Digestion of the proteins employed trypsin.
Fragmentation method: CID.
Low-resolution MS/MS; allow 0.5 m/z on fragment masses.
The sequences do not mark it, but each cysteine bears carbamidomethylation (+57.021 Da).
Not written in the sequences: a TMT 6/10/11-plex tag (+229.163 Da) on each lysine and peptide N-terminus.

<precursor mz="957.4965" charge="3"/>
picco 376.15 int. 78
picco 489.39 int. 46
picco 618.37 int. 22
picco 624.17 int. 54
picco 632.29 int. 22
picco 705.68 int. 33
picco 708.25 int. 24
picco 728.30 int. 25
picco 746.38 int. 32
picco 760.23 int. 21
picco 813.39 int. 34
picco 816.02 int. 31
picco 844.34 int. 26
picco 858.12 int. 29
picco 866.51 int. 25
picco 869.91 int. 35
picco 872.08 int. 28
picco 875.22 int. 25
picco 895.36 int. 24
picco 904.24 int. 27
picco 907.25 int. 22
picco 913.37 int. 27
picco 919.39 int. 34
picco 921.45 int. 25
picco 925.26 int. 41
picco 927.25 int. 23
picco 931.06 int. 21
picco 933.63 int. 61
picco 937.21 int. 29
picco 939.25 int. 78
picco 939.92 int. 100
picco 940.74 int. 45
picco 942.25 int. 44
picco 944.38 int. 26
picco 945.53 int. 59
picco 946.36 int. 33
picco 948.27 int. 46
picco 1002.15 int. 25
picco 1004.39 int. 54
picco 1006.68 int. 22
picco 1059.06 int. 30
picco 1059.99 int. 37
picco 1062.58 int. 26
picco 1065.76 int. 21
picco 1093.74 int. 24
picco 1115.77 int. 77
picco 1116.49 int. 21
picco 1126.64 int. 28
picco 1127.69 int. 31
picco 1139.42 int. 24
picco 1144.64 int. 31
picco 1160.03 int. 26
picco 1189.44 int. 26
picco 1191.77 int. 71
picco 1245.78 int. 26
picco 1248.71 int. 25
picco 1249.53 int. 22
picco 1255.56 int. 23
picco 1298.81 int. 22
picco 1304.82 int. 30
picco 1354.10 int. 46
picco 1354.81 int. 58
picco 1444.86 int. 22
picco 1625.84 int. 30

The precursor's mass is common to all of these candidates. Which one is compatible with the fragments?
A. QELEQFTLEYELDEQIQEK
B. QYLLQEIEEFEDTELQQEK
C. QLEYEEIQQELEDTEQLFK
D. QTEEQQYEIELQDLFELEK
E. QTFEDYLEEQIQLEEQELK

QTFEDYLEEQIQLEEQELK, labeled E. b and y ions with a match: 4 for A, 6 for B, 2 for C, 2 for D and 10 for E.

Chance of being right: 98%
Fragment ions:
mz,ion
376.15,y1
489.39,y2
618.37,y3
728.30,y4-H2O
746.38,y4
813.39,b11^2
875.22,y5
1002.15,y14-H2O^2
1004.39,y6
1126.64,b7
1191.77,b17^2
1245.78,y8
1255.56,b8
1625.84,b11